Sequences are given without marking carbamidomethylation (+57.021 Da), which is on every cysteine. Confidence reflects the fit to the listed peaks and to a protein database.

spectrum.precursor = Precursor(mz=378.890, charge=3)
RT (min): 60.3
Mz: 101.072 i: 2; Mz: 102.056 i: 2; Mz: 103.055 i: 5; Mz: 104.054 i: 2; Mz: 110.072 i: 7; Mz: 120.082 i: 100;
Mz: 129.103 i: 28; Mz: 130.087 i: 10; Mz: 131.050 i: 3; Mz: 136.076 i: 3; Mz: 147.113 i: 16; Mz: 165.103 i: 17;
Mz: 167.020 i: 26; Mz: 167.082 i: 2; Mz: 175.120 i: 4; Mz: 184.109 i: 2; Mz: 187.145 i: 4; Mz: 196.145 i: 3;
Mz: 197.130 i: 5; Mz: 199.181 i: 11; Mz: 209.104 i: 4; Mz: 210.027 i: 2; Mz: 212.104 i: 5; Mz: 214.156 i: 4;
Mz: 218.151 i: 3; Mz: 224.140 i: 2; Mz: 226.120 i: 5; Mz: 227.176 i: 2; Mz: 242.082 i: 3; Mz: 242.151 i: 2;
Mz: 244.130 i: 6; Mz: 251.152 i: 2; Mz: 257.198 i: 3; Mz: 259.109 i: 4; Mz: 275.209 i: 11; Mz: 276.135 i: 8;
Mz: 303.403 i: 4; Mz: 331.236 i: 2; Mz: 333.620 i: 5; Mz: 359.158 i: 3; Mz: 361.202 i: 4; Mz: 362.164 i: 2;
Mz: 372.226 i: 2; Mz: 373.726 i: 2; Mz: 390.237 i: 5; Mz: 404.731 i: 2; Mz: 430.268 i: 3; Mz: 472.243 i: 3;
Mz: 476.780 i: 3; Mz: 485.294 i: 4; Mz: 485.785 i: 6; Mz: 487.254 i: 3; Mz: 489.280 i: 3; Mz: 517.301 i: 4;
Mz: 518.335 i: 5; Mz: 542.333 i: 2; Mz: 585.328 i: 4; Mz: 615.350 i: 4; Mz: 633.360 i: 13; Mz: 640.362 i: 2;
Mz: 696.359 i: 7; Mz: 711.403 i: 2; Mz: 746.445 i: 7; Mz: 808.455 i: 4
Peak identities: 120.08 = immonium F; 129.10 = y1-H2O; 147.11 = y1; 633.36 = y5; 275.21 = y2; 199.18 = internal LI-CO; 130.09 = y1-NH3; 276.14 = b2; 746.45 = y6; 485.79 = y8-NH3++; 244.13 = internal DK; 390.24 = y3; 518.34 = y4; 214.16 = internal QL-CO; 485.29 = y8-H2O++; 615.35 = y5-H2O; 259.11 = b2-NH3; 430.27 = y7++; 487.25 = internal DKDK; 359.16 = internal DKD; 257.20 = y2-H2O; 472.24 = internal IDKD; 242.15 = internal QL; 373.73 = y6++; 372.23 = y3-H2O; 101.07 = immonium Q; 227.18 = internal LI
Possible sequences:
1. FQLIDKDKK 99%
Formula: C52H87N13O15 | Bond coverage: 7 of 8 | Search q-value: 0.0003 | From protein: Glycerol-3-phosphate dehydrogenase (Gpo1, Q7K569) | Protein's organism: Drosophila melanogaster | Neutral mass: 1133.648 Da | Residues whose order the peaks leave open: F1-Q2

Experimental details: Organism(s): Drosophila melanogaster. Protease for the digest: trypsin. Fragmented by HCD.